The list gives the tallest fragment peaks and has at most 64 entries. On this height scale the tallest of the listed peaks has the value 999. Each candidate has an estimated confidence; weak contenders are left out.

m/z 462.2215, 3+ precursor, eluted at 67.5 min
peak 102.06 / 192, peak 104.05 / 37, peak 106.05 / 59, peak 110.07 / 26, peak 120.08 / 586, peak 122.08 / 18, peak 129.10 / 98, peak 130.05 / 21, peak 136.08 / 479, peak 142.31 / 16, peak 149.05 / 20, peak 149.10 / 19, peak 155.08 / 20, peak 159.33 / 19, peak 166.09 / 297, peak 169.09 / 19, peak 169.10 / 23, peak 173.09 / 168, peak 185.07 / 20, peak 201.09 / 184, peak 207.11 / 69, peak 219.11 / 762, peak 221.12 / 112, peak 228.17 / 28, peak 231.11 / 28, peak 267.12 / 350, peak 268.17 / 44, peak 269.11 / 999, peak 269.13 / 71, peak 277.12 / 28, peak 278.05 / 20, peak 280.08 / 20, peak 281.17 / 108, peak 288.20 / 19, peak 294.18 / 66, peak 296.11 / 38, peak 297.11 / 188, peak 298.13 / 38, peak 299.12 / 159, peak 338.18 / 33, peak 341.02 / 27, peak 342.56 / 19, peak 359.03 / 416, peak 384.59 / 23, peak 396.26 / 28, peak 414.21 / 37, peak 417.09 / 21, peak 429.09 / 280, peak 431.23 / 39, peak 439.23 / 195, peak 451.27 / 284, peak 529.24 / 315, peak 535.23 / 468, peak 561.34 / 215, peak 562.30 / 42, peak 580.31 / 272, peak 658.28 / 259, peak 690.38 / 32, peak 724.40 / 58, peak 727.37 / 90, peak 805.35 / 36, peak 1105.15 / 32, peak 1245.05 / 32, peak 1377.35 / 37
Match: REAGDEFELRY, 99%
PTMs: none
Formula: C60H89N17O21
Calculated mass: 1383.6419 Da
Explained intensity: 31%
Backbone bonds with an ion: 6 of 10
From protein: Bcl-2-like protein 1 (BCL2L1, Q07817)
Protein positions: 91-101
Taxon: Homo sapiens
Labelled peaks:
peak 102.06 / 192 = imm(E), peak 104.05 / 37 = n/a, peak 106.05 / 59 = n/a, peak 110.07 / 26 = n/a, peak 120.08 / 586 = imm(F), peak 122.08 / 18 = n/a, peak 129.10 / 98 = n/a, peak 130.05 / 21 = n/a, peak 136.08 / 479 = imm(Y), peak 142.31 / 16 = n/a, peak 149.05 / 20 = n/a, peak 149.10 / 19 = n/a, peak 155.08 / 20 = n/a, peak 159.33 / 19 = n/a, peak 166.09 / 297 = n/a, peak 169.09 / 19 = n/a, peak 169.10 / 23 = n/a, peak 173.09 / 168 = n/a, peak 185.07 / 20 = n/a, peak 201.09 / 184 = n/a, peak 207.11 / 69 = n/a, peak 219.11 / 762 = n/a, peak 221.12 / 112 = n/a, peak 228.17 / 28 = n/a, peak 231.11 / 28 = n/a, peak 267.12 / 350 = n/a, peak 268.17 / 44 = n/a, peak 269.11 / 999 = n/a, peak 269.13 / 71 = b2-NH3, peak 277.12 / 28 = n/a, peak 278.05 / 20 = n/a, peak 280.08 / 20 = n/a, peak 281.17 / 108 = n/a, peak 288.20 / 19 = n/a, peak 294.18 / 66 = n/a, peak 296.11 / 38 = n/a, peak 297.11 / 188 = n/a, peak 298.13 / 38 = n/a, peak 299.12 / 159 = n/a, peak 338.18 / 33 = y2, peak 341.02 / 27 = n/a, peak 342.56 / 19 = n/a, peak 359.03 / 416 = n/a, peak 384.59 / 23 = n/a, peak 396.26 / 28 = n/a, peak 414.21 / 37 = b4, peak 417.09 / 21 = n/a, peak 429.09 / 280 = n/a, peak 431.23 / 39 = n/a, peak 439.23 / 195 = n/a, peak 451.27 / 284 = y3, peak 529.24 / 315 = b5, peak 535.23 / 468 = n/a, peak 561.34 / 215 = n/a, peak 562.30 / 42 = y4-H2O, peak 580.31 / 272 = y4, peak 658.28 / 259 = b6, peak 690.38 / 32 = n/a, peak 724.40 / 58 = n/a, peak 727.37 / 90 = y5, peak 805.35 / 36 = b7, peak 1105.15 / 32 = n/a, peak 1245.05 / 32 = n/a, peak 1377.35 / 37 = n/a

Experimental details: The sample material stems from Homo sapiens. Sample conditions: material: lung tumor tissue; clinical group: non-small cell lung carcinoma; extract: MHC class I immunoprecipitation (W6/32), eluted peptides. The experiment did not involve protease digestion of the sample. The instrument in this experiment was orbitrap.